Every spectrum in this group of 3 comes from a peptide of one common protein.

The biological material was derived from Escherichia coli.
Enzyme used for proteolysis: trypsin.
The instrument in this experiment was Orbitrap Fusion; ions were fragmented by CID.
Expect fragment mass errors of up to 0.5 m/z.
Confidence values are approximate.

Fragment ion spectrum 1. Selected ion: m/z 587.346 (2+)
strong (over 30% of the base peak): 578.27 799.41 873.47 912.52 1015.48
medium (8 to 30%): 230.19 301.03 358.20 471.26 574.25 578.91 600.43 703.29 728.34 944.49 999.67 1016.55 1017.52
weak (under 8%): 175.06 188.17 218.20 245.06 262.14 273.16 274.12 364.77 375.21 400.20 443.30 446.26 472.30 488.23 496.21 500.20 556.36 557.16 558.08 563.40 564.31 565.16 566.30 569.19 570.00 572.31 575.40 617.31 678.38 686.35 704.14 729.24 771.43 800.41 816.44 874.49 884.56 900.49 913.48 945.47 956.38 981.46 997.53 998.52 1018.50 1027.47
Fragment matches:
mz,ion
175.06,y(1) +R
262.14,y(2) +S
375.21,y(3) +I
446.26,y(4) +A
574.25,y(5) +Q
703.29,y(6) +E
816.44,y(7) +I
873.47,y(8) +G
301.03,b(1) +[+229.1629]-A
358.20,b(2) +G
471.26,b(3) +I
600.43,b(4) +E
728.34,b(5) +Q
799.41,b(6) +A
912.52,b(7) +I
999.67,b(8) +S
245.06,y(2)-NH3
556.36,y(5)-H2O
686.35,y(6)-NH3
981.46,b(8)-H2O
273.16,a(1)
443.30,a(3)
572.31,a(4)
771.43,a(6)
578.27,p-H2O++
472.30,b(3) iso1
575.40,y(5) iso1
704.14,y(6) iso1
729.24,b(5) iso1
800.41,b(6) iso1
874.49,y(8) iso1
913.48,b(7) iso1
Proposed peptide: [+229.1629]-AGIEQAISR 99%

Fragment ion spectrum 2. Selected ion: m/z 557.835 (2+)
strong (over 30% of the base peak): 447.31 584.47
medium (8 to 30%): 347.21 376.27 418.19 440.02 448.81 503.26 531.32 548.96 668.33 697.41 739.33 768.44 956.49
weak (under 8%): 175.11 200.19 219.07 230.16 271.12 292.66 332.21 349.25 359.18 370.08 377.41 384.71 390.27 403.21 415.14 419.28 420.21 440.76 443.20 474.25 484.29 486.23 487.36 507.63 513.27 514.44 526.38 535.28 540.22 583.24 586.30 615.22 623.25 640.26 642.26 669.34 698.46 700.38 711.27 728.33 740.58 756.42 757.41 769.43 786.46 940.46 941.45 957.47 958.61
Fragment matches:
mz,ion
376.27,y(1) +K[+229.1629]
447.31,y(2) +A
584.47,y(3) +H
697.41,y(4) +I
349.25,y(4)++
768.44,y(5) +A
384.71,y(5)++
448.81,y(6)++ +Q
484.29,y(7)++ +A
219.07,b(2) +FA
347.21,b(3) +Q
418.19,b(4) +A
531.32,b(5) +I
668.33,b(6) +H
739.33,b(7) +A
513.27,b(5)-H2O
390.27,a(4)
503.26,a(5)
640.26,a(6)
548.96,p-H2O++
377.41,y(1) iso1
419.28,b(4) iso1
669.34,b(6) iso1
698.46,y(4) iso1
769.43,y(5) iso1
Proposed peptide: FAQAIHAK[+229.1629] 99%

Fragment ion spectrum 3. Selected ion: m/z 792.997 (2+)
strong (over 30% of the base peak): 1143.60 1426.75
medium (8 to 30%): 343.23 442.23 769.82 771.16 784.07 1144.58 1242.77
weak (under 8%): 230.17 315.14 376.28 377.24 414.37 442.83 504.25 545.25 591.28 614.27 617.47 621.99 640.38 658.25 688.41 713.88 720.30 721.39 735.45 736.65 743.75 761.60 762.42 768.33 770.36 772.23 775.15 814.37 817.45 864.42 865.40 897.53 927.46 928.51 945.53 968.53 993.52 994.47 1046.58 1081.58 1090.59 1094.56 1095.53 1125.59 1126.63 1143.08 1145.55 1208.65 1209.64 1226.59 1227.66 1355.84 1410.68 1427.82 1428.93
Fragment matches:
mz,ion
376.28,y(1) +K[+229.1629]
504.25,y(2) +Q
617.47,y(3) +I
688.41,y(4) +A
817.45,y(5) +E
945.53,y(6) +Q
1046.58,y(7) +T
1143.60,y(8) +P
1242.77,y(9) +V
621.99,y(9)++
343.23,b(1) +[+229.1629]-L
442.23,b(2) +V
640.38,b(4) +PT
768.33,b(5) +Q
897.53,b(6) +E
968.53,b(7) +A
1081.58,b(8) +I
1209.64,b(9) +Q
927.46,y(6)-H2O
1125.59,y(8)-H2O
315.14,a(1)
414.37,a(2)
784.07,p-H2O++
1144.58,y(8) iso1
Proposed peptide: [+229.1629]-LVPTQEAIQK[+229.1629] 99%

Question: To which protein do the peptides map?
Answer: Isocitrate lyase (aceA, P0A9G6).

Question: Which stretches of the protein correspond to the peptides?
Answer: LVPTQEAIQK (203-212), AGIEQAISR (267-275), FAQAIHAK (301-308).

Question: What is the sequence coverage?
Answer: Residues covered: 27; residues in the protein: 434; coverage: 6%.